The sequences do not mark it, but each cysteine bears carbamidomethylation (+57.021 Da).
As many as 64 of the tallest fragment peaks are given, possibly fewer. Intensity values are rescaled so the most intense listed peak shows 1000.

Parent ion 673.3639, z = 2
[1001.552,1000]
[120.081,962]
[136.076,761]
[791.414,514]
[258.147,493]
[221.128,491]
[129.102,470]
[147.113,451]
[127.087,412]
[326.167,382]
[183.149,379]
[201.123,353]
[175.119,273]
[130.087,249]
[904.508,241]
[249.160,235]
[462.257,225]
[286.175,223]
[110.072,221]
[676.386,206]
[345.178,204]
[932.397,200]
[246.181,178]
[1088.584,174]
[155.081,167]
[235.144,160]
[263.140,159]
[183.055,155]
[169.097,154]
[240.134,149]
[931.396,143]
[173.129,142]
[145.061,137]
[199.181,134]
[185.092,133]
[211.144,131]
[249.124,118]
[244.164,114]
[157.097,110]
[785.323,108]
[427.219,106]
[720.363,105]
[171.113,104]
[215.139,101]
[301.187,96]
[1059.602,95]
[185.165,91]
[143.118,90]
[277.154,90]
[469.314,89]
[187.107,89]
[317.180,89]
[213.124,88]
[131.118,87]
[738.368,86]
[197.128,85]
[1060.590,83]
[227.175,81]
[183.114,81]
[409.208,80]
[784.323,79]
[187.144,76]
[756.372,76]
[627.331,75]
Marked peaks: 147.113 y1 +K | 1001.552 y9 | 1088.584 y10 +S | 258.147 b2 +KE | 345.178 b3 +S | 129.102 y1-H2O | 130.087 y1-NH3 | 240.134 b2-H2O | 427.219 b4-NH3 | 317.180 a3
Candidates, best first:
1) KESVEVEVADIK - 0.90
Modifications: none
Source protein: Claspin-like (LOC113498472, A0A7E5W171)
Species: Trichoplusia ni
Precursor neutral mass: 1344.713 Da
Order not fixed by the main ion series: K1-E2, V4-I11

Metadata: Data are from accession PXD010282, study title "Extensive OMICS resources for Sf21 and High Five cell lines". The study covers Spodoptera frugiperda and Trichoplusia ni. Sample conditions: strain: Sf21; material: cells; extract: tryptic peptides, high pH reversed-phase prefractionated; method: MaxQuant Andromeda peak list, HCD FTMS. Cleavage enzyme: trypsin. Fragment peaks have been charge-reduced to 1+ wherever their charge could be determined.